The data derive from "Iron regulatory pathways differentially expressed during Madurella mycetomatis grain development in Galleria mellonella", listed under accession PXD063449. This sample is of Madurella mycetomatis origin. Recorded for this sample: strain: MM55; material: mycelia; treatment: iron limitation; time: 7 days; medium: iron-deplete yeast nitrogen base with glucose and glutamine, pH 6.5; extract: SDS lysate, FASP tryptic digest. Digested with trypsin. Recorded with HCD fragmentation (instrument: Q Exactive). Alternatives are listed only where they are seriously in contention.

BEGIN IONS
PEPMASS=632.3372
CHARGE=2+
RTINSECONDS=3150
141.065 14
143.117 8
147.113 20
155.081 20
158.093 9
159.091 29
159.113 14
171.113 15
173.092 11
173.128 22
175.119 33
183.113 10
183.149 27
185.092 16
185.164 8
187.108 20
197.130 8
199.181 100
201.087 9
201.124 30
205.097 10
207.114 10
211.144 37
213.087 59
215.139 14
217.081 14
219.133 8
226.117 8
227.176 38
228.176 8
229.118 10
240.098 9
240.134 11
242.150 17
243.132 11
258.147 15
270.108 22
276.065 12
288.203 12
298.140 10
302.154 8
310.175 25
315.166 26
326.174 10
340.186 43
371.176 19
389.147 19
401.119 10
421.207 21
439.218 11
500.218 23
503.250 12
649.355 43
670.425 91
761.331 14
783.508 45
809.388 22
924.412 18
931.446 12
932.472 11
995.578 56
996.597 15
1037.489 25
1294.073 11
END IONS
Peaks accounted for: 147.113 -> y(1), 310.175 -> y(2), 439.218 -> y(3), 649.355 -> y(5), 809.388 -> y(6), 924.412 -> y(7), 1037.489 -> y(8), 227.176 -> b(2), 421.207 -> y(3)-H2O, 199.181 -> a(2), 340.186 -> int PLE, 371.176 -> int C(+57.02)PL, 389.147 -> int LDC(+57.02), 500.218 -> int C(+57.02)PLE, 503.250 -> int PLEY
Peptide matches:
1. ILLDC(+57.02)PLEYK [99%]
Calculated mass: 1262.6581 Da; Precursor mass error: +1.4 ppm; Matched intensity: 32%; Order not shown by the fragments: P6-L7